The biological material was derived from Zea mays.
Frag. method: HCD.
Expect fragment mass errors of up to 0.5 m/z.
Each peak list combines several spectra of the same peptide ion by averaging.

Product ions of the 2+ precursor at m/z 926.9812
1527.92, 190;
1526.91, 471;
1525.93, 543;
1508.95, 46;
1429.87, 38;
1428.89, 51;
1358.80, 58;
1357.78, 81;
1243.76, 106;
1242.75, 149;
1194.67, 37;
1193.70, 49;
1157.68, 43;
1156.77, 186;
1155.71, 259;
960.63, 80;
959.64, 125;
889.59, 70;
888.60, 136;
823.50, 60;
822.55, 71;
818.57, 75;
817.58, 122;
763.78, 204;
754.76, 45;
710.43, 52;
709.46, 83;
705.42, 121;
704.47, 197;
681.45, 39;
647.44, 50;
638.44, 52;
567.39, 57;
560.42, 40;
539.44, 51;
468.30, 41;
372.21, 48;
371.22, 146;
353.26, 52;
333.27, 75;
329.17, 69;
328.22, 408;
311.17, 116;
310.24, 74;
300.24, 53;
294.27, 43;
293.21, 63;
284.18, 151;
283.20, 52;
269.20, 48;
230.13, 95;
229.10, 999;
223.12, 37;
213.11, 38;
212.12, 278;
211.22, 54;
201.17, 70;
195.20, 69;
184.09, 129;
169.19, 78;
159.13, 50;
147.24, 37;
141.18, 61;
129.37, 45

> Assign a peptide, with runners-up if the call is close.
NNVPADSPVAAIGSNLWK [high, 99%]

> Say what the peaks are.
147.24 is y1 | 333.27 is y2 | 560.42 is y4 | 647.44 is y5 | 704.47 is y6 | 817.58 is y7 | 888.60 is y8 | 959.64 is y9 | 1155.71 is y11 | 1242.75 is y12 | 1357.78 is y13 | 1428.89 is y14 | 1525.93 is y15 | 763.78 is y15++ | 229.10 is b2 | 328.22 is b3 | 1508.95 is y15-NH3 | 211.22 is b2-H2O | 212.12 is b2-NH3 | 310.24 is b3-H2O | 311.17 is b3-NH3 | 681.45 is b7-NH3 | 201.17 is a2 | 300.24 is a3 | 468.30 is a5 | 159.13 is imm. W | 818.57 is y7 isotope | 889.59 is y8 isotope | 960.63 is y9 isotope | 1156.77 is y11 isotope | 1243.76 is y12 isotope | 1358.80 is y13 isotope | 1429.87 is y14 isotope | 1526.91 is y15 isotope

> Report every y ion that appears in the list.
y1, y2, y4, y5, y6, y7, y8, y9, y11, y12, y13, y14 and y15.

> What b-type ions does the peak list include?
b2 and b3.

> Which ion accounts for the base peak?
m/z 229.10 is assigned as b2, that is, the first 2 residues (NN), charge 1+.